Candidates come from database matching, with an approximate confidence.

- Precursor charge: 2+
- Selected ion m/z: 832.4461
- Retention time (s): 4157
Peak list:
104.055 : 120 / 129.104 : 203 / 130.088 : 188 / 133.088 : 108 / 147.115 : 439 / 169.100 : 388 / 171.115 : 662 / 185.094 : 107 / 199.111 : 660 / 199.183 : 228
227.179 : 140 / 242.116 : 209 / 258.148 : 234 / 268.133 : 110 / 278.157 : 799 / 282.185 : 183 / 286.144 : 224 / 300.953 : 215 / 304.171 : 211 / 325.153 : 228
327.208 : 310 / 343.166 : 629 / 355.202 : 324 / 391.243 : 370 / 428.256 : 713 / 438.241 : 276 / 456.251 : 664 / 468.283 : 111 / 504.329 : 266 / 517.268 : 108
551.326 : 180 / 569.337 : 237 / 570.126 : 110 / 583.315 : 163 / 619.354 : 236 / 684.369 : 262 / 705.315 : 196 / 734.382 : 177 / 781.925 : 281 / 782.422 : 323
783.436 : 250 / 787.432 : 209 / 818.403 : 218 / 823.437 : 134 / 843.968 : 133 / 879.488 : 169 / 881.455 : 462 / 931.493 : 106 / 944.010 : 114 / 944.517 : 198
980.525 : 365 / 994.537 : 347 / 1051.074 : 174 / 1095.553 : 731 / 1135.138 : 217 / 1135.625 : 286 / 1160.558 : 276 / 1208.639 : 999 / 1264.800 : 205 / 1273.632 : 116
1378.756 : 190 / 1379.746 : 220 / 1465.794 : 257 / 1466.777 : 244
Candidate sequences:
#1 TPSGILDVFDDIIMK, 99%
Mods: none | Theoretical neutral mass: 1662.8539 Da | Precursor error: +14.3 ppm | Species: Carnobacterium divergens | Residues whose order the peaks leave open: none
Ion assignments: 1208.639 (y10), 278.157 (y2), 1095.553 (y9), 428.256 (a5), 456.251 (b5), 171.115 (a2), 199.111 (b2), 343.166 (b4), 881.455 (y7), 147.115 (y1), 391.243 (y3), 980.525 (y8), 355.202 (internal-PSGI), 782.422 (y14²⁺ M+1), 781.925 (y14²⁺), 1160.558 (b11), 438.241 (b5-H2O), 504.329 (y4), 684.369 (b7), 783.436 (b8), 569.337 (b6), 619.354 (y5), 258.148 (a3), 199.183 (internal-IL-CO), 325.153 (b4-H2O), 286.144 (b3), 242.116 (internal-PSG), 129.104 (y1-H2O), 1378.756 (y12), 130.088 (y1-NH3), 551.326 (b6-H2O), 734.382 (y6), 583.315 (internal-PSGILD), 227.179 (internal-IL), 823.437 (prec-H2O²⁺), 104.055 (immonium M), 268.133 (b3-H2O), 185.094 (internal-PS)

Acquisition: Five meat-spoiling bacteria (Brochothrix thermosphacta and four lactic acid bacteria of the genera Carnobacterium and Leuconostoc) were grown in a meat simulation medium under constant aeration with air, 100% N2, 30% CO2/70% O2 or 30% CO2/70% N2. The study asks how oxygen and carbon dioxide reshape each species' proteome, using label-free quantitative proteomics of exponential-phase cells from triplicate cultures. Sample conditions: material: bacterial cells; medium: meat simulation medium; time: exponential growth phase. The peptides come from proteins digested with trypsin. These are HCD spectra acquired on Q Exactive HF-X.